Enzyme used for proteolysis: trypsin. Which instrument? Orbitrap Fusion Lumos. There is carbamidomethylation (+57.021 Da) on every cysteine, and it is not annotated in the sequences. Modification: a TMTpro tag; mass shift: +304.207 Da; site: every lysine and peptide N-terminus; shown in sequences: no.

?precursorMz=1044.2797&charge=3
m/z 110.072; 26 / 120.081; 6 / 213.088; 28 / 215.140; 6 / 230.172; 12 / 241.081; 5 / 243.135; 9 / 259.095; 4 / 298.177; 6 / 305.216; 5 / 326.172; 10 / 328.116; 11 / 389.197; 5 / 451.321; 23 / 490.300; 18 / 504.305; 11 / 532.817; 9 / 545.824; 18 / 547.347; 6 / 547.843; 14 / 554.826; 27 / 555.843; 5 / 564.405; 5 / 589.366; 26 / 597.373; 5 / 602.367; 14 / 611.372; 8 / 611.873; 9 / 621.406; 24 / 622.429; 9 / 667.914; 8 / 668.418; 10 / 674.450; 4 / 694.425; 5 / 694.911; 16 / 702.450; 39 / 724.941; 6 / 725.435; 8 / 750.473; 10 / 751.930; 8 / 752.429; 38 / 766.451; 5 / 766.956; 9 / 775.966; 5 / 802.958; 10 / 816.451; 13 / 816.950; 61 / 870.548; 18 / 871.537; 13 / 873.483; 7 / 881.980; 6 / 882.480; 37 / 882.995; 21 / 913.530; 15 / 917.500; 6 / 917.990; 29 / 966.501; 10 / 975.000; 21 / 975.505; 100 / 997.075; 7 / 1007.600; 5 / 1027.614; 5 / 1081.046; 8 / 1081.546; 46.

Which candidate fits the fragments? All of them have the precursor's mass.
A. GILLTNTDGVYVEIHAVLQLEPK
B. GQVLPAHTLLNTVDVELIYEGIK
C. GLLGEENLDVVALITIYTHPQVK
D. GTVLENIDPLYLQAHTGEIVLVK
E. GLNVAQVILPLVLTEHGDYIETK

B (GQVLPAHTLLNTVDVELIYEGIK). b and y ions matched in the spectrum: 1 for A, 14 for B, 1 for C, 1 for D and 2 for E.

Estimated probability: 0.99
Annotation: 451.321 y1; 564.405 y2; 750.473 y4; 913.530 y5; 490.300 b2; 589.366 b3; 702.450 b4; 870.548 b6; 1007.600 b7; 504.305 b7^2+; 554.826 b8^2+; 611.372 b9^2+; 667.914 b10^2+; 724.941 b11^2+; 545.824 b8-H2O^2+; 602.367 b9-H2O^2+; 766.451 b12-H2O^2+; 766.956 b12-NH3^2+; 110.072 immonium H; 305.216 whole tag; 611.873 b9^2+ M+1; 668.418 b10^2+ M+1